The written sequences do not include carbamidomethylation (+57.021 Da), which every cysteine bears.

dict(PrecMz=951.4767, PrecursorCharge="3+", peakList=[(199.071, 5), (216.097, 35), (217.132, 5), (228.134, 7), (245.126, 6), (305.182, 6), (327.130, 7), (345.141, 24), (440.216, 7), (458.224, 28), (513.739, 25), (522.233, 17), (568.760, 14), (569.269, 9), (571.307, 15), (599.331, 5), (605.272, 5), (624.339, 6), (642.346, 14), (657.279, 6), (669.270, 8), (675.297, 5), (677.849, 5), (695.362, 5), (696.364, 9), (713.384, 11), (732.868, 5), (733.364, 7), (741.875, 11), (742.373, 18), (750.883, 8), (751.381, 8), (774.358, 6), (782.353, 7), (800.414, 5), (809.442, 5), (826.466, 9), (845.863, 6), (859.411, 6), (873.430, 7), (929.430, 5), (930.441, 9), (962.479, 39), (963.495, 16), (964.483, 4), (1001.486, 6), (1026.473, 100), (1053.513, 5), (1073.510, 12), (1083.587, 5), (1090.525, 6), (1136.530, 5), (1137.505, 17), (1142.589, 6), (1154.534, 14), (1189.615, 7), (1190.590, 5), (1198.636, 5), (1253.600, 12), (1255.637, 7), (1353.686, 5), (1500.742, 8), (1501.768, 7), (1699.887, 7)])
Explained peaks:
ion	m/z
b2-NH3	199.071
b2	216.097
int(PF-CO)	217.132
int(VQ)	228.134
int(PF)	245.126
y3	305.182
b3-H2O	327.130
b3	345.141
b4-H2O	440.216
b4	458.224
y9 2+	513.739
y5	522.233
y10-H2O 2+	568.760
y10-H2O 2+ M+1	569.269
b5	571.307
b11 2+	599.331
y6-CH4SO	605.272
b6-H2O	624.339
b6	642.346
y6	669.270
b13-NH3 2+	677.849
b7-NH3	696.364
b7	713.384
b14-H2O 2+	741.875
b14-NH3 2+	742.373
b14 2+	750.883
b14 2+ M+1	751.381
y7	782.353
b15 2+	800.414
b8-NH3	809.442
b8	826.466
y8	929.430
y9-CH4SO	962.479
y9-CH4SO M+1	963.495
y9-CH4SO M+2	964.483
y9	1026.473
y10-CH4SO	1090.525
y10-H2O	1136.530
y10-NH3	1137.505
y10	1154.534
y11-CH4SO	1189.615
y11	1253.600
b14	1500.742
b14 M+1	1501.768
Plausible peptides:
1. NTEILAALKENSSEVVQPFLM[Oxidation]GCGTK - 99%
Mods: oxidation on M21
Molecular formula: C122H202N32O42S2
Calculated mass: 2851.4096 Da
Precursor mass error: -0.5 ppm
Explained intensity: 82%
Organism: Homo sapiens
Order not shown by the fragments: N1-T2, K9-N11, S12-E14, G22-C23, G24-K26

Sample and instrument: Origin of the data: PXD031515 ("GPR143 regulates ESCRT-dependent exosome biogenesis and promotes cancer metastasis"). Species sampled: Homo sapiens. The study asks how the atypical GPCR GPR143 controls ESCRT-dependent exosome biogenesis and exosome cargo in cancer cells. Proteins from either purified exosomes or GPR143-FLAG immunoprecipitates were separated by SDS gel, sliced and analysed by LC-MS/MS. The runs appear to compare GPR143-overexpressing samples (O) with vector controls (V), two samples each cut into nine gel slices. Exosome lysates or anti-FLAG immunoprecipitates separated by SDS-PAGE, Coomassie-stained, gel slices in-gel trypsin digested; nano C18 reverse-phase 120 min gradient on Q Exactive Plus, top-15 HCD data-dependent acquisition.